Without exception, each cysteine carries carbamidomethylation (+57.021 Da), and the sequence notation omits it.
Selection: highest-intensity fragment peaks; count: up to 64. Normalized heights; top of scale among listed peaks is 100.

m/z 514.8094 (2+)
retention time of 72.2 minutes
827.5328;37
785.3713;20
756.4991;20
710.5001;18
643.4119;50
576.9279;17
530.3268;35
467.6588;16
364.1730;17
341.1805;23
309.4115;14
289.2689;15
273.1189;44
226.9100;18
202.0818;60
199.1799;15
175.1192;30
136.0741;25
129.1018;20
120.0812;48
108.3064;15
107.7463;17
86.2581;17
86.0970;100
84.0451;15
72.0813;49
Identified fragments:
  84.05 imm. E-H2O
  86.10 imm. L/I
  175.12 y1+
  202.08 b2+
  273.12 b3+
  530.33 y4+
  643.41 y5+
  756.50 y6+
  827.53 y7+
Peptide call: SNALLELLR, high, 99%
Molecular formula: C45H81N13O14
Monoisotopic mass: 1027.6026 Da
Precursor mass error: +1.6 ppm
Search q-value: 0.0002
Source protein: Iron-sulfur cluster assembly factor IBA57 homolog, mitochondrial (ASPBRDRAFT_112391, A0A1L9V0Q5)
Protein positions: 338-346
Residues the ladder does not order: S1-N2, E6-L8

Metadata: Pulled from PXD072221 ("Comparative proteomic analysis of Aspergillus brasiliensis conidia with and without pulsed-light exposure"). Source species: Aspergillus brasiliensis CBS 101740. Sample details: strain: CBS 101740; material: conidia; treatment: untreated control; dose: 0 J/cm2. The peptides result from digestion with trypsin. Acquisition instrument: Q Exactive HF.